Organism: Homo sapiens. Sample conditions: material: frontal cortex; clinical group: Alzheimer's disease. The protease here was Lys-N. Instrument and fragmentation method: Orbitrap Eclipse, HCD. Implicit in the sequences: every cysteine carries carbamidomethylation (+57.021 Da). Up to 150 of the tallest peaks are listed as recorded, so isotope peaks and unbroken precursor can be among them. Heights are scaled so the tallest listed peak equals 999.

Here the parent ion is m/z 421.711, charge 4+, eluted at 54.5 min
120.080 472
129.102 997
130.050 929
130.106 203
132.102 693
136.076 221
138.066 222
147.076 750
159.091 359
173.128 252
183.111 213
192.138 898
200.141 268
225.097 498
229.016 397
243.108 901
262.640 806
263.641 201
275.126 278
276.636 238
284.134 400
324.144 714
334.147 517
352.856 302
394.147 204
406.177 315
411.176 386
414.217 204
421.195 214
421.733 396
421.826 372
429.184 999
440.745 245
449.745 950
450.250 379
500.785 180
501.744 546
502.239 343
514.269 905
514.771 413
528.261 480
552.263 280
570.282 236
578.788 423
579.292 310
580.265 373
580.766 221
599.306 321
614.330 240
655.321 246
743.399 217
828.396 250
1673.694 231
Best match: KAEWRAVGEEVWHS - 90%
Chemical formula: C76H110N22O22; Theoretical neutral mass: 1682.8165 Da; Bond coverage: 6 of 13; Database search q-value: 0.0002; Protein match: Neural cell adhesion molecule 1 (NCAM1, P13591); Taxon: Homo sapiens; Observed mass: 1682.815 Da
Fragment ions: y2 = 243.11; y3 = 429.18; y4 = 528.26; b2 = 200.14; b8(2+) = 449.75; b9(2+) = 514.27; b10(2+) = 578.79; y2-H2O = 225.10; y3-H2O = 411.18; b2-NH3 = 183.11; b8-H2O(2+) = 440.75; b10-NH3(2+) = 570.28; imm W = 159.09; b8(2+) M+1 = 450.25; b9(2+) M+1 = 514.77; b10(2+) M+1 = 579.29